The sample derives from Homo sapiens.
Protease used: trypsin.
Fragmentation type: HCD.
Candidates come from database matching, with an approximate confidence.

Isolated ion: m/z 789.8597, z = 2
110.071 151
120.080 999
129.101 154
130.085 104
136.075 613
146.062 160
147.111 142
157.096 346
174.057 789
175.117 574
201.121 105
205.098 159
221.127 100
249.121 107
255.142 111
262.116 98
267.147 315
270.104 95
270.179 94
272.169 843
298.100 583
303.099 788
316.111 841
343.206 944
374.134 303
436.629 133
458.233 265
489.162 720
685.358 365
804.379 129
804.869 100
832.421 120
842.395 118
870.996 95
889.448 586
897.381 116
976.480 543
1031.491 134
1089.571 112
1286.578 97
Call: [+43.0058]-MEADLSGFNIDAPR [very strong, 99%]
Chemical formula: C66H103N19O24S | Precursor mass error: -6.1 ppm | Intensity explained: 54% | Bond coverage: 9 of 13 | Organism: Homo sapiens | Observed mass: 1577.705 Da
Ions assigned:
110.071 151 unknown
120.080 999 F immonium
129.101 154 unknown
130.085 104 unknown
136.075 613 unknown
146.062 160 unknown
147.111 142 unknown
157.096 346 unknown
174.057 789 unknown
175.117 574 y1
201.121 105 internal LS
205.098 159 unknown
221.127 100 unknown
249.121 107 unknown
255.142 111 y2-NH3
262.116 98 internal FN
267.147 315 unknown
270.104 95 unknown
270.179 94 unknown
272.169 843 y2
298.100 583 internal EAD-H2O
303.099 788 unknown
316.111 841 internal EAD
343.206 944 y3
374.134 303 unknown
436.629 133 unknown
458.233 265 y4
489.162 720 unknown
685.358 365 y6
804.379 129 unknown
804.869 100 unknown
832.421 120 y7
842.395 118 unknown
870.996 95 unknown
889.448 586 y8
897.381 116 unknown
976.480 543 y9
1031.491 134 unknown
1089.571 112 y10
1286.578 97 unknown